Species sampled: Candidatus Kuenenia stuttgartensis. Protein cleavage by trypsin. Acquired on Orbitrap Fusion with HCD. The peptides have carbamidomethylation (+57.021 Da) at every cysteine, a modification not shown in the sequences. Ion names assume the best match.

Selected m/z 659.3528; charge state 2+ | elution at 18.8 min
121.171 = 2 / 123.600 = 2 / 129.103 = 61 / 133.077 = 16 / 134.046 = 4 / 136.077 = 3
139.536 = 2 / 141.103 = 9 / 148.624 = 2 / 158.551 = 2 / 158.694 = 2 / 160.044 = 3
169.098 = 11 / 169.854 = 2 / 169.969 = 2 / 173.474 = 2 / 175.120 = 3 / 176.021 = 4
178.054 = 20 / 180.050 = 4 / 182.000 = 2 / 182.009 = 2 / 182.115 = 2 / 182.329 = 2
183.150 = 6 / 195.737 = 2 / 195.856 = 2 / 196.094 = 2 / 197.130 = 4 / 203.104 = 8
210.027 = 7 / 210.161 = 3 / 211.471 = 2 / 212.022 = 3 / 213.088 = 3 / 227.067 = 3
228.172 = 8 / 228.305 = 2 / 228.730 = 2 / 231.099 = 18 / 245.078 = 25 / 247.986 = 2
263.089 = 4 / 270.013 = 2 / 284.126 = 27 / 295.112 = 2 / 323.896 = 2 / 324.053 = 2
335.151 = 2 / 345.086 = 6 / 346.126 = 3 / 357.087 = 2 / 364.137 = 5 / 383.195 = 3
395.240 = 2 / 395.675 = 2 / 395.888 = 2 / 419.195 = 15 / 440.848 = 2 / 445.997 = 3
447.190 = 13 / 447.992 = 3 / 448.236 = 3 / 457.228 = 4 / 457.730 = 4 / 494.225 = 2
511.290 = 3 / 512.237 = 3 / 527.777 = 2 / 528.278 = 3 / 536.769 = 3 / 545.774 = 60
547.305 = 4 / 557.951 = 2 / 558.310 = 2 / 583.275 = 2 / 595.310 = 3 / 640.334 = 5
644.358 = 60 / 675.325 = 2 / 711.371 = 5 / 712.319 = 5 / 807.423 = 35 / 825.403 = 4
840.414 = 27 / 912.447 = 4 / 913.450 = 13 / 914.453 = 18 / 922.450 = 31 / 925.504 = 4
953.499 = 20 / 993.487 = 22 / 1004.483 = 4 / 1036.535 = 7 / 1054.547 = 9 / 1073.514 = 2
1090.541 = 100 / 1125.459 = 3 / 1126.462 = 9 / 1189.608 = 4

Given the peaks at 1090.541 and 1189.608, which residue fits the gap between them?
The distance between the peaks is 99.067, which fits the residue mass of valine (V), 99.068.

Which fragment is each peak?
y1 (175.120) | y2 (335.151) | y3 (448.236) | y4 (547.305) | y5 (644.358) | y6 (807.423) | y7 (922.450) | y8 (993.487) | y9 (1090.541) | y9^2 (545.774) | y10 (1189.608) | y10^2 (595.310) | b2 (228.172) | b5 (511.290) | y9-NH3 (1073.514) | y9-H2O^2 (536.769) | b2-H2O (210.161) | internal-PA-CO (141.103) | internal-PA (169.098) | internal-VP (197.130) | internal-PAD (284.126) | internal-VPAD (383.195) | internal-PADY (447.190) | imm Y (136.077)

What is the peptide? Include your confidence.
1) KVPADYPVICR	99%

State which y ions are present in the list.
y1, y2, y3, y4, y5, y6, y7, y8, y9 and y10.

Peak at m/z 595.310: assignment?
It is y10^2 at m/z 595.310: the last 10 residues (VPADYPVICR), charge 2+.

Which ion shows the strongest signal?
m/z 1090.541 is identified as y9, representing the last 9 residues (PADYPVICR), charge 1+.